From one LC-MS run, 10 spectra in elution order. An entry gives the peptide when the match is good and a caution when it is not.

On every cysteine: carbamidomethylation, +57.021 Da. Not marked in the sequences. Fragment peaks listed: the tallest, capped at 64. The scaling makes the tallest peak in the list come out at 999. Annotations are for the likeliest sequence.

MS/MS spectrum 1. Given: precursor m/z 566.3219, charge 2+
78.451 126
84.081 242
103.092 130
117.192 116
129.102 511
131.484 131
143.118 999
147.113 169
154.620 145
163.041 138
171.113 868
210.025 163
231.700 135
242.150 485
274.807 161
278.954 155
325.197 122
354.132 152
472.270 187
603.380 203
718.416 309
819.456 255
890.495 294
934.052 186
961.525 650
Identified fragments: y1 147.11; y6 603.38; y7 718.42; y8 819.46; y9 890.50; y10 961.53; b2 171.11; b3 242.15; y1-18 129.10; y10-18^2 472.27; a2 143.12; immonium K-17 84.08
Candidate: AVAATN(+0.98)GTVAKK, probability 98%
Precursor mass error: -0.3 ppm
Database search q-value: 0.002
Precursor neutral mass: 1130.629 Da
Residues whose order the peaks leave open: A1-V2, G7-K11

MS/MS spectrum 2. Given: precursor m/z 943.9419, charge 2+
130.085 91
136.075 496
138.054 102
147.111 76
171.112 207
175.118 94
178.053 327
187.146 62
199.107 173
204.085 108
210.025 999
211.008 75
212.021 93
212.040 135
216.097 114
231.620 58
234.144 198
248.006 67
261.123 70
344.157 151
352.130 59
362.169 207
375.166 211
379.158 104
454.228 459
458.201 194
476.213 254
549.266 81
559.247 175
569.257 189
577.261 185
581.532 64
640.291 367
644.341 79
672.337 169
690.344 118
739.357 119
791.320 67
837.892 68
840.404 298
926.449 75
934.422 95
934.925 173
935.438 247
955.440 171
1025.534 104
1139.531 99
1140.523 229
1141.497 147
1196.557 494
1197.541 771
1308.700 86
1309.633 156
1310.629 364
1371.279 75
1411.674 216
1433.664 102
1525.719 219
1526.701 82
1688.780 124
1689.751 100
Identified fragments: y1 147.11; y2 234.14; y4 454.23; y5 569.26; y6 640.29; y7 739.36; y8 840.40; y9 955.44; y12 1140.52; y13 1197.54; y14 1310.63; y15 1411.67; y16 1525.72; y17 1688.78; b2 199.11; b3 362.17; b4 476.21; b5 577.26; b6 690.34; b15 1433.66; y1-17 130.09; b3-18 344.16; b4-18 458.20; b5-18 559.25; b6-18 672.34; a2 171.11; a5 549.27; prec-18^2 934.93; prec-17^2 935.44; internal NT 216.10; internal PY 261.12; internal PYN 375.17; internal YNT 379.16; immonium Y 136.08
Candidate: TPYNTLGGGAN(+0.98)TVADGYSK, probability 99%
Precursor mass error: -0.1 ppm
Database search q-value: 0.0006
Precursor neutral mass: 1885.869 Da
Residues whose order the peaks leave open: T1-P2, G8-A10, G16-Y17

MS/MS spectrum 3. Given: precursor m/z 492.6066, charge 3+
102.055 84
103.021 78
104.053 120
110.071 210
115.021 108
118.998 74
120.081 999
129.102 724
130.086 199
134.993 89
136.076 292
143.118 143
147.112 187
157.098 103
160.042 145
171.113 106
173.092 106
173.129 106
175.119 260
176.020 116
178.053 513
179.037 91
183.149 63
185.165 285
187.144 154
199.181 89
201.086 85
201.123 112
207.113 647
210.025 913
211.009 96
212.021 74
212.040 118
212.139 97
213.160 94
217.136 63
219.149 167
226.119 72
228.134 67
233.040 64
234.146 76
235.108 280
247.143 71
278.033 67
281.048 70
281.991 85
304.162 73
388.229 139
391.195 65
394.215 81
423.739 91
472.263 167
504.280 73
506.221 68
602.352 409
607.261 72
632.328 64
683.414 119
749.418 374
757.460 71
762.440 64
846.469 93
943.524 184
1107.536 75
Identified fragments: y1 147.11; y6 749.42; y7 846.47; y7^2 423.74; y8 943.52; y8^2 472.26; b2 247.14; y1-18 129.10; y1-17 130.09; a2 219.15; immonium E 102.06; immonium F 120.08; immonium Y 136.08
Candidate: VFEGVPPPYDKVK isolated at M+1, probability 80%; or something else, probability 20%
Precursor neutral mass: 1474.798 Da (M+1 peak)

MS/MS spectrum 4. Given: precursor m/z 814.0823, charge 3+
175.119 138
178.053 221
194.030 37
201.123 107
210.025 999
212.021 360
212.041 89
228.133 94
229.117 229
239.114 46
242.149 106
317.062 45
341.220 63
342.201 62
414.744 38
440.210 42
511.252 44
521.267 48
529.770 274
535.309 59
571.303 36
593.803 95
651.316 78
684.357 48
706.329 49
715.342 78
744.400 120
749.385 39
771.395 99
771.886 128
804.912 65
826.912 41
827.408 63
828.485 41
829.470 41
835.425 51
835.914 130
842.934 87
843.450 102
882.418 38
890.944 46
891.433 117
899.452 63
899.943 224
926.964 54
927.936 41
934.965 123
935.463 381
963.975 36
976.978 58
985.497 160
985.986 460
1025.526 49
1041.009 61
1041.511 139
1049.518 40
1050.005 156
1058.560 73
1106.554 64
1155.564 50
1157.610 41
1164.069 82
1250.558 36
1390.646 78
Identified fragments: y1 175.12; y7 828.49; y7^2 414.74; y9^2 529.77; y10^2 593.80; y11^2 651.32; y12^2 715.34; y13^2 771.89; y14^2 835.91; y15^2 899.94; y16^2 935.46; y17^2 985.99; y18^2 1050.01; y19^2 1106.55; y20^2 1164.07; b2 229.12; b3 342.20; b5 571.30; y9-17 1041.51; y12-18^2 706.33; y14-18^2 826.91; y14-17^2 827.41; y15-18^2 890.94; y15-17^2 891.43; y17-18^2 976.98; y18-18^2 1041.01; y20-17^2 1155.56; a2 201.12; internal NI 228.13; internal LQ 242.15
Candidate: IDLQTAQQLQN(+0.98)QDDNRGNIVR, probability 95%
Precursor mass error: +6.1 ppm
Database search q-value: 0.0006
Precursor neutral mass: 2439.225 Da
Residues whose order the peaks leave open: N15-V20

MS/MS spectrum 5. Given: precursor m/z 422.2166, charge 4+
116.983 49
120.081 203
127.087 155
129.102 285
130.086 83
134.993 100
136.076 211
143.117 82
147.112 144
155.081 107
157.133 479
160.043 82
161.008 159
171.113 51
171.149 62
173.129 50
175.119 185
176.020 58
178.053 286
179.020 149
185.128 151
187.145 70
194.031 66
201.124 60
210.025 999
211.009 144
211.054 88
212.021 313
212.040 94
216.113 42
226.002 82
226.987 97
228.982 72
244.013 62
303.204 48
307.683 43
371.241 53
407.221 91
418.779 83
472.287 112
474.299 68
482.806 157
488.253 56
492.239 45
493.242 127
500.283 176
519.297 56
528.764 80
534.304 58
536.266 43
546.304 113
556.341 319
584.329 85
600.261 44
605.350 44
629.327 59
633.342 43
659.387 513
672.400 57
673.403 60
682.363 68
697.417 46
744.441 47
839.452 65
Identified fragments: y1 175.12; y6^2 407.22; y8^2 493.24; y9^2 528.76; b3 371.24; b4 500.28; b5 629.33; y5-17 633.34; b2-17^2 127.09; a4 472.29; immonium F 120.08; immonium Y 136.08
Candidate: RLTEEAGDYTAFRR isolated at M+1, probability 90%
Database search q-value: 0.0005
Precursor neutral mass: 1684.837 Da (M+1 peak)
Residues whose order the peaks leave open: R1-T3, G7-D8, Y9-R13

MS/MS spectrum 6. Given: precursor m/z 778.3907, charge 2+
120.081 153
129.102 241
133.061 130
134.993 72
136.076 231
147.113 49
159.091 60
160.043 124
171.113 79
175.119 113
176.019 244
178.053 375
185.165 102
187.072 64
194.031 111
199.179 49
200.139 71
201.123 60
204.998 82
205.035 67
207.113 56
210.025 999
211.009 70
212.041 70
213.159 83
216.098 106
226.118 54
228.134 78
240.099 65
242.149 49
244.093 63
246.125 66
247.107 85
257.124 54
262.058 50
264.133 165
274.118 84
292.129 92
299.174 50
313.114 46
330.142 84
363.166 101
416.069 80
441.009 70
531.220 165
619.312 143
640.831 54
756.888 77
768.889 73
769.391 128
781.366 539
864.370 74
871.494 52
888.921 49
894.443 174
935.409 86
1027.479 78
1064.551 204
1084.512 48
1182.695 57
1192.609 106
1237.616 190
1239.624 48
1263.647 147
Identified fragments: y1 175.12; y6 781.37; y7 894.44; y9 1064.55; y10 1192.61; y11 1263.65; b2 292.13; b3 363.17; b2-18 274.12; b5-17 531.22; a2 264.13; prec-18^2 768.89; internal AQG 257.12; immonium Y 136.08; prec-18^2 13C 769.39
Candidate: QYAQGLIPNTYMR isolated at M+1, probability 99%
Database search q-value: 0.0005
Precursor neutral mass: 1554.767 Da (M+1 peak)
Residues whose order the peaks leave open: Q1-Y2, G5-L6, P8-M12

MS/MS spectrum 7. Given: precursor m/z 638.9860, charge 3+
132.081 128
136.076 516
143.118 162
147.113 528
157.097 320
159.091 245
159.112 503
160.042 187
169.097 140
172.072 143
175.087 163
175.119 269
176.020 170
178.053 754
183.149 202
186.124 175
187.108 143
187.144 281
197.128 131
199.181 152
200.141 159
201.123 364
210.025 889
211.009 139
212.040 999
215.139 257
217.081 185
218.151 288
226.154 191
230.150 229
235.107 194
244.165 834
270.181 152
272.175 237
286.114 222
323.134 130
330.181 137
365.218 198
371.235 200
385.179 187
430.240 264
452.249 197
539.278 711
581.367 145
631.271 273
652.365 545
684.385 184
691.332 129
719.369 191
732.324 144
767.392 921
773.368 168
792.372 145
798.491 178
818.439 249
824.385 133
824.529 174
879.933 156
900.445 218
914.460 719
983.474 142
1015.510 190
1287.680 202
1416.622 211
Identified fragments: y1 147.11; y2 218.15; y3 365.22; y4 452.25; y5 539.28; y6 652.37; y7 767.39; y8 914.46; y9 1015.51; y13 1416.62; y16^2 879.93; b2 157.10; b3 270.18; b9 900.45; y2-18 200.14; y2-17 201.12; b10-18 983.47
Candidate: GVITKN(+0.98)GNDTFDISSFAK, probability 85%; or GVITKNGN(+0.98)DTFDISSFAK, probability 10%
Precursor mass error: -0.5 ppm
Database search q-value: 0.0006
Precursor neutral mass: 1913.936 Da
Residues whose order the peaks leave open: G1-V2, T4-K5, N6-D9

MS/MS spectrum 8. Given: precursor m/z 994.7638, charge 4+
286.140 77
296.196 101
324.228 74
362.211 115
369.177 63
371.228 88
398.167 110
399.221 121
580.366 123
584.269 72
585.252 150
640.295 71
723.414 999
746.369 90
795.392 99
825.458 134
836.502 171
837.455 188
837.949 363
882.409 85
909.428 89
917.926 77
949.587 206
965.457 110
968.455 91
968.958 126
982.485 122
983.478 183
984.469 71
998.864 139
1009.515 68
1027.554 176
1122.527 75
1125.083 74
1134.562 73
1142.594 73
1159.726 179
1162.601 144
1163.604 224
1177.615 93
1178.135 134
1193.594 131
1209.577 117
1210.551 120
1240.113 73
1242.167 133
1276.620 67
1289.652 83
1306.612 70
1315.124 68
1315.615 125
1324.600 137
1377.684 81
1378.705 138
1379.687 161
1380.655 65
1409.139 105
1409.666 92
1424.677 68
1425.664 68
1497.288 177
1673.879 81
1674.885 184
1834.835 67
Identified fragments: y7 723.41; y7^2 362.21; y8 836.50; y9 949.59; y11 1159.73; y11^2 580.37; y19^2 1027.55; y23^2 1242.17; y28^2 1497.29; b3 286.14; b4 399.22; b10 983.48; b12 1209.58; b14 1380.66; b27^2 1409.14; y4-17 371.23; b10-18 965.46; internal PIL 324.23; internal N(+0.98)GVP 369.18; internal PEGN 398.17; internal PESN(+0.98)GV 585.25; internal PEGNIE 640.30
Candidate: TSPLPESN(+0.98)GVPEGNIESNVVISHEEEAPILIPTHGIAK, probability 65%; or TSPLPESNGVPEGNIESNVVISHEEEAPILIPTHGIAK isolated at M+1, probability 15%; or something else, probability 20%
Precursor neutral mass: 3975.026 Da

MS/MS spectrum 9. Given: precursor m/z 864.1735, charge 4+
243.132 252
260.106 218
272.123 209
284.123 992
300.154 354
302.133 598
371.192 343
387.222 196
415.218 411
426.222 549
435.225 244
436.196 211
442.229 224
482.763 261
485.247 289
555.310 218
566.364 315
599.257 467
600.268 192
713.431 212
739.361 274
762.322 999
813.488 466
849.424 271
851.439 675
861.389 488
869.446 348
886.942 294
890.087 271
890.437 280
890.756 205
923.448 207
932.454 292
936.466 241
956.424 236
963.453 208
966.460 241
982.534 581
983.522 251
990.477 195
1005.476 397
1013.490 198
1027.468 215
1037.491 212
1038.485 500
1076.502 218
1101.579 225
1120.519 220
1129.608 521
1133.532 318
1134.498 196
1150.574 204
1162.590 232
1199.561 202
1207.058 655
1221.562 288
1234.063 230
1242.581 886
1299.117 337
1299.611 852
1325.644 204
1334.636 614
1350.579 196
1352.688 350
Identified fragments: y9 1005.48; y10 1120.52; y11 1221.56; y21^2 1133.53; y22^2 1207.06; y23^2 1242.58; y24^2 1299.12; y25^2 1334.64; y25^3 890.09; y29^3 1013.49; b3 302.13; b4 415.22; b26^2 1325.64; y23-17^2 1234.06; b3-18 284.12; a4 387.22; internal AAE 272.12; internal AEV 300.15; internal AAEV 371.19; y24^2 13C 1299.61
Candidate: ATEIAAEVALAFDEIRQTSSGATDSDVKENEGK isolated at M+1, probability 90%
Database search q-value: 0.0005
Precursor neutral mass: 3452.665 Da (M+1 peak)
Residues whose order the peaks leave open: A1-E3, A5-V8, D13-A22, S25-D26, V27-K33

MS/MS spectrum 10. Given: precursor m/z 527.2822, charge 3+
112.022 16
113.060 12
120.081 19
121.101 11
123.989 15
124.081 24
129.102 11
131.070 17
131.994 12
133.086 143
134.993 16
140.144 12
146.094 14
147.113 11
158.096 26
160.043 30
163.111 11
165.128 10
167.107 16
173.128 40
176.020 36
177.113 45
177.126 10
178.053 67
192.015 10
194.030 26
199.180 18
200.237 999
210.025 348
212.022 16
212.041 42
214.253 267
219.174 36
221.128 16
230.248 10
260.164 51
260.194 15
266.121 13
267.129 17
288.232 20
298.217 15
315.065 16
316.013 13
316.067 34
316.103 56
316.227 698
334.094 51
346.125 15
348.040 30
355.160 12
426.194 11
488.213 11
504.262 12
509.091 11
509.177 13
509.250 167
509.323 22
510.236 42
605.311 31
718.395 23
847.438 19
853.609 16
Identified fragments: y1 147.11; y2 260.19; y4 504.26; y5 605.31; y6 718.40; y7 847.44; y1-18 129.10; b5-18 488.21; a2 173.13; a3 260.16
Candidate: SLSSMILEITDELK isolated at M+1, probability 90%
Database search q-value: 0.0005
Precursor neutral mass: 1578.825 Da (M+1 peak)
Residues whose order the peaks leave open: S1-L7, D11-E12

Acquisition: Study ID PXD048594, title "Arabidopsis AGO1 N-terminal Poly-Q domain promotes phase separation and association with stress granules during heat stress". The sample was sourced from Arabidopsis thaliana. Sample details: material: seedlings, GFP immunoprecipitate. The enzyme used for digestion was trypsin. Instrument of acquisition: Q Exactive Plus.